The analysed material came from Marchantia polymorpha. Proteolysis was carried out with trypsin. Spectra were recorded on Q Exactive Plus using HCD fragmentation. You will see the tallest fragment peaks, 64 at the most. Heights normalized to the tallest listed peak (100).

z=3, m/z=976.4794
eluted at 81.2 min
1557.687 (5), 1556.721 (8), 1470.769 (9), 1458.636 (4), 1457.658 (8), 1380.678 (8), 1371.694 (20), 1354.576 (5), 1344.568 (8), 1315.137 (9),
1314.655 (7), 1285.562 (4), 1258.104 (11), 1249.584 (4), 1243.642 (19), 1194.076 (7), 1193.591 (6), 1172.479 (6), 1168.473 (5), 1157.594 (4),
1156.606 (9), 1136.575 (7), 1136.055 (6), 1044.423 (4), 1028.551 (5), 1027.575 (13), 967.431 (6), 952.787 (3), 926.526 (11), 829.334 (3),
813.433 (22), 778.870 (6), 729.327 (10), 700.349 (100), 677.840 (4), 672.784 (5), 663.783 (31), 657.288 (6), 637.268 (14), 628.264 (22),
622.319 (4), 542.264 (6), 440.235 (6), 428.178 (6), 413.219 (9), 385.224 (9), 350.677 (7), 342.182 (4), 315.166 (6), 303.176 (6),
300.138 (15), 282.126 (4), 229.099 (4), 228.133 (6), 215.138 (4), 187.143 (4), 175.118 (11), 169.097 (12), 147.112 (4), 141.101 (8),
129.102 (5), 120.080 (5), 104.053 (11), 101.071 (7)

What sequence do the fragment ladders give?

Neutral precursor mass: 2926.416 Da, from m/z 976.4794 at charge 3+.

From the C-terminus, the y series, with water plus one proton (19.018) as its origin:
y1 175.118: +156.100 = R
y2 303.176: +128.058 = Q
y3 440.235: +137.059 = H
y5 700.349: +260.114 = maybe L/I + M(+15.99), or P + Y; order not shown
y6 813.433: +113.084 = L/I
y7 926.526: +113.093 = L/I
y8 1027.575: +101.049 = T
y9 1156.606: +129.031 = E
y10 1243.642: +87.036 = S
y11 1371.694: +128.052 = Q
y12 1470.769: +99.075 = V
What remains between the final y ion and the whole peptide (MH+)? 1456.65 = an open gap

Reading from the N-terminal end, the b series starts at a proton (1.007):
b2 169.097: +168.090 = maybe A + P; order not shown
b3 300.138: +131.041 = M
b4 413.219: +113.081 = L/I
b5 542.264: +129.045 = E
b6 657.288: +115.024 = D
b8 829.334: +172.046 = maybe D + G; order not shown
b10 1044.423: +215.089 = maybe N + T, or Q + S; order not shown
b11 1172.479: +128.056 = Q
b13 1344.568: +172.089 = maybe A + T; order not shown
b14 1457.658: +113.090 = L/I
b15 1556.721: +99.063 = V

So far the sequence reads (168.090 Da)MLED(172.046 Da)(215.089 Da)Q(172.089 Da)LVQSETLL(260.114 Da)HQR, with masses in place of the unread parts. L = Leu or Ile.

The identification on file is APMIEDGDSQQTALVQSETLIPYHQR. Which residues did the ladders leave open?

168.090 = AP (calculated 168.090)
172.046 = GD (calculated 172.048)
215.089 = SQ (calculated 215.091)
172.089 = TA (calculated 172.085)
260.114 = PY (calculated 260.116)
The peptide's calculated mass is 2926.413 Da.

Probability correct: 98%
Matched peaks: 700.349 (y5), 813.433 (y6), 1371.694 (y11), 1243.642 (y10), 300.138 (b3), 1027.575 (y8), 169.097 (b2), 104.053 (immonium M), 1258.104 (y22++), 926.526 (y7), 175.118 (y1), 1470.769 (y12), 413.219 (b4), 1156.606 (y9), 385.224 (a4), 1457.658 (b14), 1344.568 (b13), 141.101 (a2), 1556.721 (b15), 1314.655 (y23++), 350.677 (y5++), 101.071 (immonium Q), 228.133 (int. VQ), 542.264 (b5), 440.235 (y3), 1193.591 (y21++), 657.288 (b6), 303.176 (y2), 1136.055 (y20++), 315.166 (int. VQS), 1172.479 (b11), 1044.423 (b10), 229.099 (int. PM), 282.126 (b3-H2O), 1249.584 (y22-NH3++), 622.319 (y10++), 187.143 (int. TL-CO), 342.182 (int. PMI), 677.840 (y11-NH3++), 215.138 (int. TL), 829.334 (b8)